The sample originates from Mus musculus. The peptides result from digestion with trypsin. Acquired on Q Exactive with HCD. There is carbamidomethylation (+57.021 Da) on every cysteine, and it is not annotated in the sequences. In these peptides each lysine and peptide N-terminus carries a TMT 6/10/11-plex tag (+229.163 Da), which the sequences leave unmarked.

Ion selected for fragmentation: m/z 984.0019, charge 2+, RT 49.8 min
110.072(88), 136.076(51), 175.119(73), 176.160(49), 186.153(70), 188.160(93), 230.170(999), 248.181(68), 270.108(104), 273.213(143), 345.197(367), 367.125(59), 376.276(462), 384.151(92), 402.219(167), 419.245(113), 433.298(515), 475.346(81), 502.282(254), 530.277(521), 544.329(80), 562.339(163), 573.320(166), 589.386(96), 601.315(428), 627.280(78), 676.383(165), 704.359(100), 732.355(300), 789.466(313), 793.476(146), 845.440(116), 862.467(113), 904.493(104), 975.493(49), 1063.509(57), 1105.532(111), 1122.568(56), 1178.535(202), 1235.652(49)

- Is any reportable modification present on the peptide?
  Yes, the peptide bears dioxidation on W7.

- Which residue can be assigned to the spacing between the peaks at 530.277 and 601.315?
  Between the peaks lies a gap of 71.038, matching alanine (A), for which the residue mass is 71.037.

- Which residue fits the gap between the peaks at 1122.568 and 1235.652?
  For a gap of 113.084, the match is leucine or isoleucine (L/I), with residue mass 113.084.

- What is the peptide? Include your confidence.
  DGQAMLW[+31.9898]DLNEGK
Match probability: 90%

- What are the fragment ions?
  y1 376.276, y2 433.298, y3 562.339, y4 676.383, y5 789.466, y6 904.493, y7 1122.568, y8 1235.652, b1 345.197, b2 402.219, b3 530.277, b4 601.315, b5 732.355, b6 845.440, b7 1063.509, b8 1178.535, y3-H2O 544.329, y7-NH3 1105.532, a3 502.282, a4 573.320, a5 704.359, prec-NH3(2+) 975.493, intact tag 230.170

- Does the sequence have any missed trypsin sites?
  Missed cleavages: none.